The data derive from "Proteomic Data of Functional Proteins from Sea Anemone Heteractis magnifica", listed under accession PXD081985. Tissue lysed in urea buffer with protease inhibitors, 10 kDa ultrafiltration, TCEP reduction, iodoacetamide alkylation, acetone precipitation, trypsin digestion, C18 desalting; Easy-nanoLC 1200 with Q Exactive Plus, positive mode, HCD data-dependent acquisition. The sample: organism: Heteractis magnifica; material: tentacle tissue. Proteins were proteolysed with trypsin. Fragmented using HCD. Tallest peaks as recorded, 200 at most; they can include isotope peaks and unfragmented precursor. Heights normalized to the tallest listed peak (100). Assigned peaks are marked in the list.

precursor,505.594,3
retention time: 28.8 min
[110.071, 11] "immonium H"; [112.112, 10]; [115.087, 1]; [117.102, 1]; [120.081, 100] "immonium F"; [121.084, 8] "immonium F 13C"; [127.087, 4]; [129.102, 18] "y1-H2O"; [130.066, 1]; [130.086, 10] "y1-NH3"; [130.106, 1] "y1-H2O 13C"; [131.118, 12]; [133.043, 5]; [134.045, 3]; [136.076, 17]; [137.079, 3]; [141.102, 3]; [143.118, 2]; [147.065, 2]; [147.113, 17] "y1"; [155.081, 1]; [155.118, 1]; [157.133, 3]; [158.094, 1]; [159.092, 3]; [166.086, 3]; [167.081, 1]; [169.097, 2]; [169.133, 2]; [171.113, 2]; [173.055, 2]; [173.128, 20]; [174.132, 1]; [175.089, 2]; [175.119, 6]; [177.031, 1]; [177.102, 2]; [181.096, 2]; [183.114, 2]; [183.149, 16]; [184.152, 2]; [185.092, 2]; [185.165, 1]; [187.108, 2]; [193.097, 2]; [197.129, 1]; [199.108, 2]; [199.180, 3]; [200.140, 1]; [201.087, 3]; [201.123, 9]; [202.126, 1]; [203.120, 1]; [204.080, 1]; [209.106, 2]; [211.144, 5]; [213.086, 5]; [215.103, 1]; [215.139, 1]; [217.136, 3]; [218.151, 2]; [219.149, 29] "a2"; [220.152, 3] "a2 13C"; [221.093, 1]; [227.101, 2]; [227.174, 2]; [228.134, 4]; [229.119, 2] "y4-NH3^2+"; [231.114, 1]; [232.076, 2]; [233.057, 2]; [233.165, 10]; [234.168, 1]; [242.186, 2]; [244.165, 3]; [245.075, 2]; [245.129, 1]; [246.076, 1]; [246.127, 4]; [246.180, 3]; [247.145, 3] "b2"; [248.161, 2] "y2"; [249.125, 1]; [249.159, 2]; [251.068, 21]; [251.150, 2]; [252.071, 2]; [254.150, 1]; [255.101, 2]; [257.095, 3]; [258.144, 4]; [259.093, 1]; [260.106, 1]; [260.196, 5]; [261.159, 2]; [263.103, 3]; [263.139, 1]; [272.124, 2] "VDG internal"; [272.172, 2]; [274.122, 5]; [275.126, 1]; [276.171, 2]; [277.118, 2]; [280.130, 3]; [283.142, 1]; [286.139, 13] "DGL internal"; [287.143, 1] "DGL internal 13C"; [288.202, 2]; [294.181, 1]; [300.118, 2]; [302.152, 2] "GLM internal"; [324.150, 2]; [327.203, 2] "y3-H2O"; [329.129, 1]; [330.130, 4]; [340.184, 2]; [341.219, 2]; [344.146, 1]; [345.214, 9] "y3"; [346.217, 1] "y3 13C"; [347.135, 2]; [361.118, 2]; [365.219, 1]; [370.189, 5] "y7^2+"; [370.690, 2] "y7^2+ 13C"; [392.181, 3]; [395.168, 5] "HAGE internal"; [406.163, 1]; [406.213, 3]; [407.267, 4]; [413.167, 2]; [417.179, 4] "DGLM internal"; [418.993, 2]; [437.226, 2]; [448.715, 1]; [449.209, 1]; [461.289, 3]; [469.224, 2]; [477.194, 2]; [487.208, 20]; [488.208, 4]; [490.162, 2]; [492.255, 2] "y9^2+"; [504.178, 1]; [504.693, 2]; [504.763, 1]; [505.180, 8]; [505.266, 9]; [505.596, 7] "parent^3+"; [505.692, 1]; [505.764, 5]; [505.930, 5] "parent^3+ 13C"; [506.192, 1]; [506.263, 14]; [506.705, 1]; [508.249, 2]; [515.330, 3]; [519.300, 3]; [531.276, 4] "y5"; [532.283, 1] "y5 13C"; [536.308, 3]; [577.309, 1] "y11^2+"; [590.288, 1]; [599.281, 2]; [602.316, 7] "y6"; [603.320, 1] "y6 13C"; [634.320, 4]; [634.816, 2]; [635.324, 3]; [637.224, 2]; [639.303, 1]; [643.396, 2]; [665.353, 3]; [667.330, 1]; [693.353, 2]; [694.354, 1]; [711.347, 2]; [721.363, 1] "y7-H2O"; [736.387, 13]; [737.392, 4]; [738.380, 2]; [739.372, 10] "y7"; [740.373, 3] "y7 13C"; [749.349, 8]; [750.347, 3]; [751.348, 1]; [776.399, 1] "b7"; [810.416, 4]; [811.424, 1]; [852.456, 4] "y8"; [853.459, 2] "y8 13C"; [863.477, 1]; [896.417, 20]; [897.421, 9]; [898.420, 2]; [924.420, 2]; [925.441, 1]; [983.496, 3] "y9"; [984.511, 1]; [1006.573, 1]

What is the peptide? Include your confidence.
FVDGLMIHAGEPTK
Confidence: near certain, 99%

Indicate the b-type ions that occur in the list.
b2 and b7.

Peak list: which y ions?
y1, y2, y3, y5, y6, y7, y8, y9 and y11.

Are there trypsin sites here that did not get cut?
Zero missed sites.